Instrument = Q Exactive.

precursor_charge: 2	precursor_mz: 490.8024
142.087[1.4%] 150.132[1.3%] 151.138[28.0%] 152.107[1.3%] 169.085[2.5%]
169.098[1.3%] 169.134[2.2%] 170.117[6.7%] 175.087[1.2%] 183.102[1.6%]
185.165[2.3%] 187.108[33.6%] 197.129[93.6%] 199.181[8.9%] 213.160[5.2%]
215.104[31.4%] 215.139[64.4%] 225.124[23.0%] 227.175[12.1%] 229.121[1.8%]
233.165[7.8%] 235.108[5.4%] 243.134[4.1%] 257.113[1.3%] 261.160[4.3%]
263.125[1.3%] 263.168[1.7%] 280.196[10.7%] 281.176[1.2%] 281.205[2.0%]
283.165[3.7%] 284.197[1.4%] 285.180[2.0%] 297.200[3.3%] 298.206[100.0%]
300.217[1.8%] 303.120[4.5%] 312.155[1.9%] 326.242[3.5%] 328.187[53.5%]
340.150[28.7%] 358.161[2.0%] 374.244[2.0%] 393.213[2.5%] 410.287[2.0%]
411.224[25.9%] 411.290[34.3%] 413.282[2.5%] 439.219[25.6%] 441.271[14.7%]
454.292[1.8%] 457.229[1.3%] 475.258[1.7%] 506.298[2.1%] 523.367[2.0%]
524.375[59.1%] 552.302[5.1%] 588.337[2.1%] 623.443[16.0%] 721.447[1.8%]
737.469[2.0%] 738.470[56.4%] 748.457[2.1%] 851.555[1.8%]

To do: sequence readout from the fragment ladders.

Precursor m/z = 490.8024, charge = 2+, neutral mass = 979.590 Da.

Reading from the C-terminal end, the y series starts at water plus a proton (19.018):
y1 151.138: +132.120 = K(+4.03)
y2 298.206: +147.068 = F
y3 411.290: +113.084 = L/I
y4 524.375: +113.085 = L/I
y5 623.443: +99.068 = V
y6 738.470: +115.027 = D
y7 851.555: +113.085 = L/I
The gap from the last y ion to the whole peptide (MH+) is 129.04, which corresponds to E

Series: b; read from: N-terminus; start: a proton (1.007):
b2 243.134: +242.127 = a gap (could be E + L/I, or K + N, in either order)
b3 358.161: +115.027 = D
b4 457.229: +99.068 = V

With a calculated mass of 979.589 Da, EIDVLIFK(+4) is the matched peptide. These steps cannot tell L from I.

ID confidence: 99%
Annotation: 151.138 y1, 185.165 internal-VL-CO, 187.108 internal-DV-CO, 199.181 internal-LI-CO, 213.160 internal-VL, 215.104 internal-DV, 215.139 a2, 225.124 b2-H2O, 227.175 internal-LI, 229.121 internal-ID, 233.165 internal-IF-CO, 243.134 b2, 261.160 internal-IF, 280.196 y2-H2O, 281.176 y2-NH3, 281.205 y2-H2O isotope, 298.206 y2, 326.242 internal-VLI, 328.187 internal-IDV, 340.150 b3-H2O, 358.161 b3, 374.244 internal-LIF, 411.290 y3, 439.219 b4-H2O, 441.271 internal-IDVL, 457.229 b4, 524.375 y4, 552.302 b5-H2O, 623.443 y5, 721.447 y6-NH3, 738.470 y6, 851.555 y7